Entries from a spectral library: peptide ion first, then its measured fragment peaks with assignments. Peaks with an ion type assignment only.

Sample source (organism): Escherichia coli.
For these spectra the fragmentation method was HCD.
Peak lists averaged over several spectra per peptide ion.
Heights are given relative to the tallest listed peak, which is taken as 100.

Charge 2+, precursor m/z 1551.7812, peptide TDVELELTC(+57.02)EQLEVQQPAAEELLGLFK
215.1432,8 = int LT
294.1847,13 = y2
418.1441,9 = int C(+57.02)EQ
427.1868,6 = b4-H2O
445.1962,16 = b4
464.2916,33 = y4
519.1880,6 = int TC(+57.02)EQ
540.2712,9 = b5-H2O
558.2806,16 = b5
577.3767,13 = y5
669.3143,13 = b6-H2O
687.3248,29 = b6
690.4587,13 = y6
782.3961,7 = b7-H2O
800.4092,19 = b7
801.3996,9 = b7 M+1
819.4987,12 = y7
883.4492,14 = b8-H2O
901.4594,10 = b8
948.5479,11 = y8
1019.5762,8 = y9
1187.6769,100 = y11
1298.7031,17 = y12-NH3
1315.7175,19 = y12
1426.7739,23 = y13-NH3
1431.6929,8 = b12
1443.7913,27 = y13
1542.8494,32 = y14
1671.8939,18 = y15
1672.8749,17 = y15 M+1
1673.9032,7 = y15 M+2
1784.9695,11 = y16
1896.0627,7 = y17-NH3
1913.0627,8 = y17
2042.0936,8 = y18
2202.0850,7 = y19
2303.2153,7 = y20
Match confidence: almost certain

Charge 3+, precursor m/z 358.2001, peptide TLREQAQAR
84.0450,79 = E-H2O immonium
86.0970,77 = L/I immonium
101.0714,30 = Q immonium
102.0554,10 = E immonium
112.0872,19 = R-NH3 immonium
157.1085,10 = y1-H2O
158.0924,24 = y1-NH3
175.1190,81 = y1
187.1441,100 = a2
215.1389,12 = b2
229.1292,10 = y2-NH3
246.1562,41 = y2
374.2145,40 = y3
421.2176,21 = y7-NH3²⁺
429.7307,50 = y7²⁺
445.2516,24 = y4
477.7588,19 = y8-NH3²⁺
486.2725,41 = y8²⁺
Match confidence: almost certain